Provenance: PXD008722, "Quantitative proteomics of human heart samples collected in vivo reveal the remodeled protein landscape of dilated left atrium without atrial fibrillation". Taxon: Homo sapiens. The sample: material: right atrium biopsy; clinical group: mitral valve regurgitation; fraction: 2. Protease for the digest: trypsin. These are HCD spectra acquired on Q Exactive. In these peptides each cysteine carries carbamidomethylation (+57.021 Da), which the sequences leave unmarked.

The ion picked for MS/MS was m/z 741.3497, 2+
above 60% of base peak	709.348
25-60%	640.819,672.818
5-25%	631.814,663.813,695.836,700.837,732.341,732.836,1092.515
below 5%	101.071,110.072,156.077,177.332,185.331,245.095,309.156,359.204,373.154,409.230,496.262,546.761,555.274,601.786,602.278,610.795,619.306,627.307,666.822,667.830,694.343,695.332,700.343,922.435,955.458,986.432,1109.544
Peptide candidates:
  M(ox)PQPSSGRESPRH	99%
Modifications: oxidation on M1; Chemical formula: C59H96N22O21S; Theoretical neutral mass: 1480.6841 Da; Intensity explained: 54%; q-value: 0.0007; Source protein: NADH dehydrogenase [ubiquinone] flavoprotein 3, mitochondrial (NDUFV3, P56181); Residues: 96-108; Precursor neutral mass: 1480.685 Da; Order taken from the database: P4-E9, P11-R12
Assigned peaks: y1 = 156.077 | y3 = 409.230 | y4 = 496.262 | y10 = 1109.544 | y10(2+) = 555.274 | y11(2+) = 619.306 | y12(2+) = 667.830 | b2 = 245.095 | b3 = 373.154 | b9 = 986.432 | b12(2+) = 663.813 | y10-17 = 1092.515 | y10-17(2+) = 546.761 | y11-17(2+) = 610.795 | b3-64 = 309.156 | b9-64 = 922.435 | precursor-64(2+) = 709.348 | precursor-18(2+) = 732.341 | precursor-17(2+) = 732.836 | immonium Q = 101.071 | immonium H = 110.072